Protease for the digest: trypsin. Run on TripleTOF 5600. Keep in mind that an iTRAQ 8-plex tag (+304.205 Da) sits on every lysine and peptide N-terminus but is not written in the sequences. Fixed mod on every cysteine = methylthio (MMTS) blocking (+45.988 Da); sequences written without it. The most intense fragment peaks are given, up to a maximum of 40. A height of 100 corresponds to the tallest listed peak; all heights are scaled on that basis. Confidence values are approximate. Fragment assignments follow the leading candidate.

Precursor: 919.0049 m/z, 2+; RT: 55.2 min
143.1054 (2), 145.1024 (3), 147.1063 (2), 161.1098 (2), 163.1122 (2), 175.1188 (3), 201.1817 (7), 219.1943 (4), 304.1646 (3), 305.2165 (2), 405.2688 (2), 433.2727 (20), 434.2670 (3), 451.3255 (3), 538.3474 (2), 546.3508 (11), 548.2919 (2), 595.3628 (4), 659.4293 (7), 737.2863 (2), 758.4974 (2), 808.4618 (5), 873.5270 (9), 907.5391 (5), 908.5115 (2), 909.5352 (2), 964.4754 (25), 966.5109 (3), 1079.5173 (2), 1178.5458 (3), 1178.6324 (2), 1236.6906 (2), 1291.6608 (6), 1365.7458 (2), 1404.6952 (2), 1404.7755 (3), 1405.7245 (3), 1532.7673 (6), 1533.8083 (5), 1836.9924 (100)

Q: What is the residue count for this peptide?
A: The peptide has 13 residues.

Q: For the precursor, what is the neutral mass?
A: That works out to 1835.995 Da: (m/z − 1.00728) × 2.

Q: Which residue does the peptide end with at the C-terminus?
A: R (arginine).

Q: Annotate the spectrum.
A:
y1+	175.1188
y2+	304.1646
a1+	405.2688
b1+	433.2727
b2+	546.3508
b3+	659.4293
b4+	758.4974
b5+	873.5270
y8+	964.4754
y9+	1079.5173
y10+	1178.5458
y11+	1291.6608
precursor+	1836.9924

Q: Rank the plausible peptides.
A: QIIVDPLSFSEER (0.99)

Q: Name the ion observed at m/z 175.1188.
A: m/z: 175.1188 | Ion: y1+ | Description: the last residue (R), charge 1+